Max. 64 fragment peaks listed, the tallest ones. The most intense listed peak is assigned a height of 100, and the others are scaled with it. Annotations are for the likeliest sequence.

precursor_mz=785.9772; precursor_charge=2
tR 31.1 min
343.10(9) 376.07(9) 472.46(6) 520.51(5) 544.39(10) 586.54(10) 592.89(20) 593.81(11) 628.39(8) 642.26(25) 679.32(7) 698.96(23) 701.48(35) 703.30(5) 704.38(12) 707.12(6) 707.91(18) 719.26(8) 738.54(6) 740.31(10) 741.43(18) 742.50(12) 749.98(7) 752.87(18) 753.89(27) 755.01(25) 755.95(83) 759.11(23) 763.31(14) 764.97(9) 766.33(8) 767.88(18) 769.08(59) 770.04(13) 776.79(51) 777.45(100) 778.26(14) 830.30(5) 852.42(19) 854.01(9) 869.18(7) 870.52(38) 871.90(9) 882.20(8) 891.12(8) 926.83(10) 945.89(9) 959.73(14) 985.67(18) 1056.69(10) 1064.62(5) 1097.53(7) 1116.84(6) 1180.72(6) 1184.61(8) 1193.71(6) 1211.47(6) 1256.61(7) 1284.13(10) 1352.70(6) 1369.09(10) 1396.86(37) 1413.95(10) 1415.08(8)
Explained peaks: y5 628.39, y6 741.43, y7 870.52, y8 985.67, b3 586.54, b4 701.48, b6^2 472.46, b7 1056.69, b8 1184.61, b8^2 592.89, b10 1396.86, b10^2 698.96, parent-H2O^2 777.45
First choice: (+229.16)-ISRDELLQVLR
How sure: firm
Modifications: a TMT 6/10/11-plex tag on the N-terminus
Bond coverage: 7 of 10
Taxon: Homo sapiens
Neutral mass: 1569.940 Da
Order not shown by the fragments: I1-R3, V9-L10

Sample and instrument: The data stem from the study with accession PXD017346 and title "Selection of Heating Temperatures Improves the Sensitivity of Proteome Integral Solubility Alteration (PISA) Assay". Sample: Homo sapiens. Conditions of this sample: material: cell line lysate. enzyme=trypsin. Instrument: Orbitrap Fusion, CID. Fragments were measured at unit resolution, so match them within 0.5 m/z.